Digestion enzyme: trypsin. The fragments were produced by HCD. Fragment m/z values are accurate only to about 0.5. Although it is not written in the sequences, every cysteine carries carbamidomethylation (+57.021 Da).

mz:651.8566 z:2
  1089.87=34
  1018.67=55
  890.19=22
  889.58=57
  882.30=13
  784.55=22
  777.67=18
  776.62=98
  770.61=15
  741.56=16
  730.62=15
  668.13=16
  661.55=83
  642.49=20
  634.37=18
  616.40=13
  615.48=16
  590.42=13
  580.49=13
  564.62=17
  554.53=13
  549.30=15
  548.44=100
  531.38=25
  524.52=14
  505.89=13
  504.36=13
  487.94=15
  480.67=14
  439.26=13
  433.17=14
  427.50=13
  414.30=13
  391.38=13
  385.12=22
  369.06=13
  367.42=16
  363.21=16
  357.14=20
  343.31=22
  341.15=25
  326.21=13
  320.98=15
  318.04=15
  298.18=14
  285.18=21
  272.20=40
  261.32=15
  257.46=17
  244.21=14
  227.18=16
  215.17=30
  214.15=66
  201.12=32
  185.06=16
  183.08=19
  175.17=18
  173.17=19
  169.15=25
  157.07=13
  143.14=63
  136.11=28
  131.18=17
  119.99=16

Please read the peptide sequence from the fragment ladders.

The neutral mass calculated from the precursor m/z 651.8566 and charge 2+ is 1301.699 Da.

y series, C-terminal residue first, counted from water plus a proton (19.018):
y1 175.17: +156.15 = R
y 548.44: +373.27 = residues not identified by this step
y 661.55: +113.11 = L/I
y 776.62: +115.07 = D
y 889.58: +112.96 = L/I
y 1018.67: +129.09 = E
y 1089.87: +71.20 = A
From the end of the y ladder to the whole peptide (MH+): 212.84 = possibly G + R, or N + V

Beginning at a proton (1.007), read the b ions from the N-terminus:
b2 143.14: +142.13 = a gap consistent with A + A
b3 214.15: +71.01 = A
b4 285.18: +71.03 = A
b5 414.30: +129.12 = E
b7 642.49: +228.19 = possibly D + L/I, or E + V, or M + P, or N + N

That gives <gap 142.13>AAELDL<gap 373.27>R; these steps do not settle the rest. Read L as L or I.

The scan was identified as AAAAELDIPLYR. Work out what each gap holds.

AA accounts for the 142.13 gap (calc. 142.074).
PLY accounts for the 373.27 gap (calc. 373.200).
Calculated mass 1301.698 Da; observed 1301.699 Da.

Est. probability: 99%
Peaks accounted for: Y immonium = 136.11; b2 = 143.14; y1 = 175.17; b3 = 214.15; b4 = 285.18; b5 = 414.30; y4-NH3 = 531.38; y4 = 548.44; y4 M+1 = 549.30; b7 = 642.49; y5 = 661.55; y6 = 776.62; y6 M+1 = 777.67; y7 = 889.58; y8 = 1018.67; y9 = 1089.87